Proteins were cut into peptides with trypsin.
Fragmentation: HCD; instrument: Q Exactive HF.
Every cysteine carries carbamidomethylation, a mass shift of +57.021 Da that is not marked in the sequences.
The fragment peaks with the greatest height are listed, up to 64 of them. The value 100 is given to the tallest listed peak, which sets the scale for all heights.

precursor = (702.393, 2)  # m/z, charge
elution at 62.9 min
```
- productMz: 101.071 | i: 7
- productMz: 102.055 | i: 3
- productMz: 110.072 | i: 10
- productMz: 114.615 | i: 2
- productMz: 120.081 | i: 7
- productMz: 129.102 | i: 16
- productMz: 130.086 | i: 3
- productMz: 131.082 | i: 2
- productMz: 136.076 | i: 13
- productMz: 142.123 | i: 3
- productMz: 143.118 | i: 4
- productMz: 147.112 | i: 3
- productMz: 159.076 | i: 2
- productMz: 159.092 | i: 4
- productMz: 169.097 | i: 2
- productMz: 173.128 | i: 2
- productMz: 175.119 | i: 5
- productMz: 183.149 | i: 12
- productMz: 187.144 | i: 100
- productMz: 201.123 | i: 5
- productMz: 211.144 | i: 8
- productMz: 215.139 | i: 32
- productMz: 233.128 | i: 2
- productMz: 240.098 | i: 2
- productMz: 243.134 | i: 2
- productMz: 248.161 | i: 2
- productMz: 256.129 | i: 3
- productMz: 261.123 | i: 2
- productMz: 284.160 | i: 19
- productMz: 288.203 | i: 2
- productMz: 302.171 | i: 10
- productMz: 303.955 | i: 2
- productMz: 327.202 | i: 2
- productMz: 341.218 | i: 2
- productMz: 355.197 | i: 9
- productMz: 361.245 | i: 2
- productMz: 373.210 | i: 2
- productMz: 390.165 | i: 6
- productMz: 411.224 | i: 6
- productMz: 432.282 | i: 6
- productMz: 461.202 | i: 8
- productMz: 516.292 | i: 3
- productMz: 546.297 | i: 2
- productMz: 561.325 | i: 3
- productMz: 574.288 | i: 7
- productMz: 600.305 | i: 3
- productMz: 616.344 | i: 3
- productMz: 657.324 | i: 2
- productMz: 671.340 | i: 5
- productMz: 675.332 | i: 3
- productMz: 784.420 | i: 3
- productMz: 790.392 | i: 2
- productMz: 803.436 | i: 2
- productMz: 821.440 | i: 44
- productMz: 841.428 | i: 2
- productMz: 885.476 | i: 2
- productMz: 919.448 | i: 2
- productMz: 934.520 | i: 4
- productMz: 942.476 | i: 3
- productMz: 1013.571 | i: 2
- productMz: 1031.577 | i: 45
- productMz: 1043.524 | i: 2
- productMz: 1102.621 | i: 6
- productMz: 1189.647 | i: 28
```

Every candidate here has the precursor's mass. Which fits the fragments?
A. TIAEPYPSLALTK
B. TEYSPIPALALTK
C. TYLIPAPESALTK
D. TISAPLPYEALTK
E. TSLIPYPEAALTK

Answer D: TISAPLPYEALTK. The matched b and y ions number 8 for A, 5 for B, 7 for C, 15 for D and 7 for E.

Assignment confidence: very strong
Annotated peaks:
147.11 y1+ +K
248.16 y2+ +T
361.25 y3+ +L
432.28 y4+ +A
561.33 y5+ +E
821.44 y7+ +PY
411.22 y7++
934.52 y8+ +L
1031.58 y9+ +P
516.29 y9++
1102.62 y10+ +A
1189.65 y11+ +S
215.14 b2+ +TI
302.17 b3+ +S
373.21 b4+ +A
129.10 y1-H2O+
130.09 y1-NH3+
803.44 y7-H2O+
1013.57 y9-H2O+
284.16 b3-H2O+
355.20 b4-H2O+
187.14 a2+
131.08 int(SA-CO)
159.08 int(SA)
169.10 int(AP)
173.13 int(IS-CO)
183.15 int(PL-CO)
201.12 int(IS)
211.14 int(PL)
233.13 int(PY-CO)
256.13 int(SAP)
261.12 int(PY)
390.17 int(PYE)
461.20 int(PYEA)
574.29 int(PYEAL)
600.31 int(PLPYE)
671.34 int(PLPYEA)
675.33 int(PYEALT)
102.06 E immonium
136.08 Y immonium